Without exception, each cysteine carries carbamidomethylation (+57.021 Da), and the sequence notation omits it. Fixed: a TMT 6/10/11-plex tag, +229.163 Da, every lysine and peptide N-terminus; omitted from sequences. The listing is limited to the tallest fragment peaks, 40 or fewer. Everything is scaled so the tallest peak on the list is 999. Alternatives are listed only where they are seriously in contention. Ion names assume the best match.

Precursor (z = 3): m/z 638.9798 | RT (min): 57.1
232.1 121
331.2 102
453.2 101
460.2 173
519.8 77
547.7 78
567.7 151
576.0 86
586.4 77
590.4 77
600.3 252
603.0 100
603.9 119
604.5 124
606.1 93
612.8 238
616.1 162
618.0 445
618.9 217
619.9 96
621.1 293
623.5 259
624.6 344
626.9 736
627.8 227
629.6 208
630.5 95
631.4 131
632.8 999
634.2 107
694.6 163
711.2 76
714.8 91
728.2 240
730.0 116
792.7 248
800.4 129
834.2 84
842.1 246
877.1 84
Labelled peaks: y2 = 232.1 | y3 = 331.2 | y4 = 460.2 | y6 = 616.1 | y9^2+ = 519.8 | b3 = 606.1 | b11^2+ = 728.2 | b12^2+ = 792.7 | prec-H2O^3+ = 632.8
Candidates:
  FTQSALDCM(+15.99)GVEVGR (0.99)
PTMs: oxidation on M9 | Formula: C77[13C]4H132N21[15N]O27S2 | Precursor error: -0.1 ppm | Matched intensity: 29% | Bonds covered: 6 of 14 | Protein: Dynactin subunit 1 (Dctn1, O08788) | Position in protein: 752-766 | Species: Mus musculus | Neutral mass: 1913.918 Da | Order not fixed by the main ion series: F1-Q3, S4-L6, D7-M9, G10-V11, G14-R15

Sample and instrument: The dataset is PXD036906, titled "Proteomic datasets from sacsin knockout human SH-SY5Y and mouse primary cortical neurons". Organism: Mus musculus. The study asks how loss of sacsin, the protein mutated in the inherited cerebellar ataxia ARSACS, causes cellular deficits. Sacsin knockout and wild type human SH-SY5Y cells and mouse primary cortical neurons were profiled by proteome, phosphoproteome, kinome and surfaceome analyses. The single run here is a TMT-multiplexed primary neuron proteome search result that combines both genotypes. Enzymatic digestion was performed using trypsin. The fragmentation method was CID. MS2 resolution: low (0.5 m/z tolerance).